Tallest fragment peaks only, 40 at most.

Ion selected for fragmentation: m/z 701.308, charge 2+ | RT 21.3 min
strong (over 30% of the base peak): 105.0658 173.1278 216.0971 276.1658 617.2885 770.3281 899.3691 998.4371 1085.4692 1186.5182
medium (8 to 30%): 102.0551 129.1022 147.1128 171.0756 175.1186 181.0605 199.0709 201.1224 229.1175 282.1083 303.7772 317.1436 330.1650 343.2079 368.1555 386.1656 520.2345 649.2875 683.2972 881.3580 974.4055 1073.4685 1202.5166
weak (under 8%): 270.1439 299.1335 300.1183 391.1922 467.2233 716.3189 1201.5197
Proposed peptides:
1. SQTSVESYEDTR [99%]
Modifications: none
Formula: C56H88N16O26
Intensity explained: 67%
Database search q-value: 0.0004
Measured neutral mass: 1400.601 Da
Stretches of unproven order: S1-Q2
Matched peaks: Imm-E = 102.0551, y1 = 175.1186, b2-NH3 = 199.0709, int. VE-CO = 201.1224, b2 = 216.0971, int. VE = 229.1175, y2 = 276.1658, b3-H2O = 299.1335, b3-NH3 = 300.1183, b3 = 317.1436, b4-H2O = 386.1656, y3 = 391.1922, y4 = 520.2345, y5 = 683.2972, y6 = 770.3281, y7-H2O = 881.3580, y7 = 899.3691, y8 = 998.4371, y9 = 1085.4692, y10 = 1186.5182

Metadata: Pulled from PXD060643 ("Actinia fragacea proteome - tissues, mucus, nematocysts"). Organism(s): Actinia fragacea. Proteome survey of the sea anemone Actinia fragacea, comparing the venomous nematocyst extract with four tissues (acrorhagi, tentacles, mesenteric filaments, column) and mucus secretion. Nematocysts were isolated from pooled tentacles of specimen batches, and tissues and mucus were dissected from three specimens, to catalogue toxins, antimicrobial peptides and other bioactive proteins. Recorded for this sample: extract: SDT buffer protein extract, trypsin digest. The peptides come from proteins digested with trypsin. Spectra were acquired by HCD fragmentation; the instrument was Q Exactive HF.